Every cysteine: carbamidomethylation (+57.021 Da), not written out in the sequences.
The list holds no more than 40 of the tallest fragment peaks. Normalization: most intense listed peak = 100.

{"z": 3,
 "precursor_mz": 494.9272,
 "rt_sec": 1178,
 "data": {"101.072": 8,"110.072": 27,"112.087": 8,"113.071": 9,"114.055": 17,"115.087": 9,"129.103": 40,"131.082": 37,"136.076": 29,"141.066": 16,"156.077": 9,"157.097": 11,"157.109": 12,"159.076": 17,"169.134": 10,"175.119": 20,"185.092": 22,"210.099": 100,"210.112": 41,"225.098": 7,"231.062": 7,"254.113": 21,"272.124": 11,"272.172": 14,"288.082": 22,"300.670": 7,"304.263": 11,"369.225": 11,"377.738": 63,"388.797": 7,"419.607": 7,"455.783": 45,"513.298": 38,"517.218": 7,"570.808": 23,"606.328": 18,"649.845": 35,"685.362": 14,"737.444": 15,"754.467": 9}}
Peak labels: 175.119 (y_1+), 272.172 (y_2+), 754.467 (y_6+), 377.738 (y_6++), 455.783 (y_8++), 513.298 (y_9++), 570.808 (y_10++), 606.328 (y_11++), 649.845 (y_12++), 685.362 (y_13++), 114.055 (b_1+), 185.092 (b_2+), 272.124 (b_3+), 157.109 (y_1-H2O+), 737.444 (y_6-NH3+), 369.225 (y_6-NH3++), 254.113 (b_3-H2O+), 157.097 (a_2+), 131.082 (internal AS-CO), 141.066 (internal AS-H2O), 159.076 (internal AS), 231.062 (internal DD), 288.082 (internal DDG), 112.087 (imm. R-NH3)
Proposed sequence: (ac)-AASADDGVPTKRPR (confident, 99%)
PTMs: acetylation on the N-terminus; Formula: C61H103N21O22; Mass error: +0.8 ppm; Cleavages seen: 9 of 13; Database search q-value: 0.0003; Neutral mass: 1481.760 Da

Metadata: The sample under study is from Macrostomum lignano. Conditions of this sample: strain: DV1. The protein sample was treated with trypsin for digestion. MS2 spectra: HCD, acquired on Q Exactive.